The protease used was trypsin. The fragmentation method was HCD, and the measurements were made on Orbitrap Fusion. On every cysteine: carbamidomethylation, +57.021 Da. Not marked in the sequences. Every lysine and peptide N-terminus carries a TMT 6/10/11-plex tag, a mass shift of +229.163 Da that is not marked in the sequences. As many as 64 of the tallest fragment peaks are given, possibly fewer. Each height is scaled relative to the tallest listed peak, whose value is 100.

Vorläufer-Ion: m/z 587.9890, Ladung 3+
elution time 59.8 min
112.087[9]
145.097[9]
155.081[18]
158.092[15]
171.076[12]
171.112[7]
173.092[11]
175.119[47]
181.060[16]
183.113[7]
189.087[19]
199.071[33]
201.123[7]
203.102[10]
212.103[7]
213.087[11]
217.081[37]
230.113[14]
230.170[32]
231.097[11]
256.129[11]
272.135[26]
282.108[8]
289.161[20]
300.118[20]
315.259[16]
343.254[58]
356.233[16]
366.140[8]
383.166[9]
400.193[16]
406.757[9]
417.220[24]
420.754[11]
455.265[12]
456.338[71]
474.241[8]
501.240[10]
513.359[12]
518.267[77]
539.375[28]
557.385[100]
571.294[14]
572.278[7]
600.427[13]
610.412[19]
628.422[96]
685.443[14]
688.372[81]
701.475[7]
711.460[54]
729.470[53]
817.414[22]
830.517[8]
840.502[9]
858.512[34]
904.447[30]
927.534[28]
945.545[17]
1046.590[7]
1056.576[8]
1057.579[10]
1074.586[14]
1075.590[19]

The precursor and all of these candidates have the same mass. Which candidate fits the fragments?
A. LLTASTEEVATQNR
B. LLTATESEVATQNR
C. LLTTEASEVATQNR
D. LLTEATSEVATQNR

B, sequence LLTATESEVATQNR. Tally of matched b and y ions: 12 for A, 15 for B, 13 for C and 13 for D.

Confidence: very high, 99%
Peaks accounted for:
112.087,immonium R-NH3
145.097,internal TA-CO
155.081,internal TA-H2O
158.092,y1-NH3
171.112,internal VA
173.092,internal TA
175.119,y1
189.087,internal ES-CO
199.071,internal ES-H2O
203.102,internal TE-CO
212.103,internal TQ-H2O
213.087,internal TE-H2O
217.081,internal ES
230.113,internal TQ
230.170,whole tag
231.097,internal TE
272.135,y2-NH3
289.161,y2
315.259,a1
343.254,b1
400.193,y3-NH3
417.220,y3
456.338,b2
501.240,y4-NH3
518.267,y4
539.375,b3-H2O
557.385,b3
571.294,y5-H2O
572.278,y5-NH3
600.427,a4
610.412,b4-H2O
628.422,b4
688.372,y6
701.475,a5
711.460,b5-H2O
729.470,b5
817.414,y7
830.517,a6
840.502,b6-H2O
858.512,b6
904.447,y8
927.534,b7-H2O
945.545,b7
1046.590,a8
1056.576,b8-H2O
1057.579,b8-H2O M+1
1074.586,b8